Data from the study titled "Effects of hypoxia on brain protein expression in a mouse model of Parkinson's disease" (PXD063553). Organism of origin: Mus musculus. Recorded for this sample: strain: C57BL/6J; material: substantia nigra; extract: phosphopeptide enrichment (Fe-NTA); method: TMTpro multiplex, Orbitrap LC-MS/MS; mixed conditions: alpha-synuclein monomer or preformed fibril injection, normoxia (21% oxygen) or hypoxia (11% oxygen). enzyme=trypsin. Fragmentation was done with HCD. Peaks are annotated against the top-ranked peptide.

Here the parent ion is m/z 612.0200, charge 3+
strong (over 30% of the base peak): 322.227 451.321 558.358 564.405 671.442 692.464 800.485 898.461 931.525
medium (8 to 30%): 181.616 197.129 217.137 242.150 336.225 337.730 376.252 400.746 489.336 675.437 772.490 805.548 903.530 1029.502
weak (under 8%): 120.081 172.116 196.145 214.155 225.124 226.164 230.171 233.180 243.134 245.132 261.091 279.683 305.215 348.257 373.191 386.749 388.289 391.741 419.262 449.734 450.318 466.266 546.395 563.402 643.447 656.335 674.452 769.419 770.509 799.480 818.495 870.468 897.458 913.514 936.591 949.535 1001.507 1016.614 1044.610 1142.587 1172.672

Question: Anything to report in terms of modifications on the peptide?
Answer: Yes. Modification entry: a TMTpro tag on the N-terminus, phosphorylation on S3 and a TMTpro tag on K10.

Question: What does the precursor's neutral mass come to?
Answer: That works out to 1833.038 Da: (m/z − 1.00728) × 3.

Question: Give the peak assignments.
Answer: {"y1": 451.321, "y1^2": 226.164, "y2": 564.405, "y3": 692.464, "y4": 805.548, "y5": 936.591, "b1": 376.252, "b2": 489.336, "b3": 656.335, "b4": 769.419, "b5": 898.461, "b6": 1029.502, "b7": 1142.587, "y2-H2O": 546.395, "y3-H2O": 674.452, "y3-NH3": 675.437, "b3-H3PO4": 558.358, "b4-H3PO4": 671.442, "b5-H3PO4": 800.485, "b6-H3PO4": 931.525, "b7-H3PO4": 1044.610, "b8-H3PO4": 1172.672, "a1": 348.257, "a5": 870.468, "a6": 1001.507, "int(IQ-CO)": 214.155, "int(MI-CO)": 217.137, "int(LE-H2O)": 225.124, "int(IQ)": 242.150, "int(LE)": 243.134, "int(MI)": 245.132, "int(EM)": 261.091, "int(MIQ)": 373.191, "whole tag": 305.215}

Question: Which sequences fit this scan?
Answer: [TMTpro]-ALS[Phospho]LEMIQLK[TMTpro]
Conf.: 99%

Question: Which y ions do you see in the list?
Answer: y1, y2, y3, y4 and y5.

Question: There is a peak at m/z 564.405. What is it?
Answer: The peak at m/z 564.405 is assigned to y2, which represents the last 2 residues (LK), charge 1+.

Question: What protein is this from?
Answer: cGMP-dependent protein kinase 2 (Prkg2, Q61410), residues 429 to 438.

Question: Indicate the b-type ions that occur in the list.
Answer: b1, b2, b3, b4, b5, b6 and b7.